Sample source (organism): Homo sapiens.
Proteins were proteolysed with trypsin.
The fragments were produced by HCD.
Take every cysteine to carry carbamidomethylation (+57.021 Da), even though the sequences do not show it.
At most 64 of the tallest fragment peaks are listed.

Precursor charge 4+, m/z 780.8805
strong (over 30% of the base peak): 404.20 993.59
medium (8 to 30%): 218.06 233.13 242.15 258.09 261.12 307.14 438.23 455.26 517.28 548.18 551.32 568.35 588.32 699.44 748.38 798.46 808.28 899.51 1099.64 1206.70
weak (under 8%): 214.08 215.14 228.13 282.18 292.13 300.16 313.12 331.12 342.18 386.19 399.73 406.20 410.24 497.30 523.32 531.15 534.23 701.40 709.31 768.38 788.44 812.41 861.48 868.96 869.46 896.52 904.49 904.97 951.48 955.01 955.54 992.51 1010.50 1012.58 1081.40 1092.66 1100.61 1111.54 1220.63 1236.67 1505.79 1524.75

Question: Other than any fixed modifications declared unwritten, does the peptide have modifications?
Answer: Negative.

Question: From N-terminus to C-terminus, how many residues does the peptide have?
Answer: Length: 28 residues.

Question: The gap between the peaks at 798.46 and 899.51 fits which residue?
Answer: Gap of 101.05 observed, consistent with residue mass 101.05 for threonine (T).

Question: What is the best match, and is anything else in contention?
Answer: GCSNEPYFGSLTALVCQHSITPLALPCK 99%

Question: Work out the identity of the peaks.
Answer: internal-LT (215.14), b2 (218.06), internal-PY-CO (233.13), internal-PC (258.09), internal-PY (261.12), internal-PLA (282.18), internal-FGS (292.13), y2 (307.14), internal-SNE-H2O (313.12), internal-SNE (331.12), y3-H2O (386.19), y7^2+ (399.73), y3 (404.20), y4 (517.28), b5-NH3 (531.15), b5 (548.18), y5 (588.32), y6 (701.40), y7 (798.46), b7 (808.28), y14^2+ (812.41), y15^2+ (868.96), y15^2+ M+1 (869.46), y8 (899.51), y16^2+ (904.49), y17^2+ (955.01), y9 (1012.58), b10-H2O (1081.40), y11 (1236.67), y13 (1524.75)

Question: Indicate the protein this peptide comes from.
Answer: Tensin-3 (TNS3, Q68CZ2), residues 1250 to 1277.

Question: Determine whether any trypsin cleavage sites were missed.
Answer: Count: 0.

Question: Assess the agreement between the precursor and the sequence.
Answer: From the calculated m/z, 780.8792, an error of +1.6 ppm follows.

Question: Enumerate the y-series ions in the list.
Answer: y2, y3, y4, y5, y6, y7, y8, y9, y11, y13, y14, y15, y16 and y17.